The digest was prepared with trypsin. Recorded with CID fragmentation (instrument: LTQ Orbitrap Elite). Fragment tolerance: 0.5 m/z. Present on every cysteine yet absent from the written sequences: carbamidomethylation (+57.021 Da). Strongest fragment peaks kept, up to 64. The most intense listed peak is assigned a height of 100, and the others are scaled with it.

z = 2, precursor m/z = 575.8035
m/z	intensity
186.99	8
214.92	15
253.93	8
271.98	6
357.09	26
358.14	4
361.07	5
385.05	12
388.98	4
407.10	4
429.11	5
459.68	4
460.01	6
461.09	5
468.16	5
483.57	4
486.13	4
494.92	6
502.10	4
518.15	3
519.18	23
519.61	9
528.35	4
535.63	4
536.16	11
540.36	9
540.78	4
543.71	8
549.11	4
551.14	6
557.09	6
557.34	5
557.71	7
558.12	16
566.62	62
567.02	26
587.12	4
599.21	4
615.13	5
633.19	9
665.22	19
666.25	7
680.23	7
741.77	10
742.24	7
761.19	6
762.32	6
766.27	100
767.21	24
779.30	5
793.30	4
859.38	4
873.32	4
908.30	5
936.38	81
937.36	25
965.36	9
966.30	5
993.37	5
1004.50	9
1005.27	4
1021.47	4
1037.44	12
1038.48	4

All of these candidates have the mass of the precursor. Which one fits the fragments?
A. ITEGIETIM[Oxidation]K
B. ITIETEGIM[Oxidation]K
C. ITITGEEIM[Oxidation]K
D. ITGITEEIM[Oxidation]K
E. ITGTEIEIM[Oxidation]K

D - ITGITEEIM[Oxidation]K. For the b and y ions, the match counts are 6 for A, 7 for B, 11 for C, 13 for D and 10 for E.

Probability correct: 0.99
Peak annotations: 407.10 y3+ | 536.16 y4+ | 665.22 y5+ | 766.27 y6+ | 936.38 y8+ | 1037.44 y9+ | 519.61 y9++ | 214.92 b2+ | 271.98 b3+ | 385.05 b4+ | 486.13 b5+ | 1004.50 b9+ | 518.15 y4-H2O+ | 468.16 b5-H2O+ | 186.99 a2+ | 357.09 a4+ | 566.62 precursor-H2O++ | 666.25 y5+ M+1 | 767.21 y6+ M+1 | 937.36 y8+ M+1 | 1038.48 y9+ M+1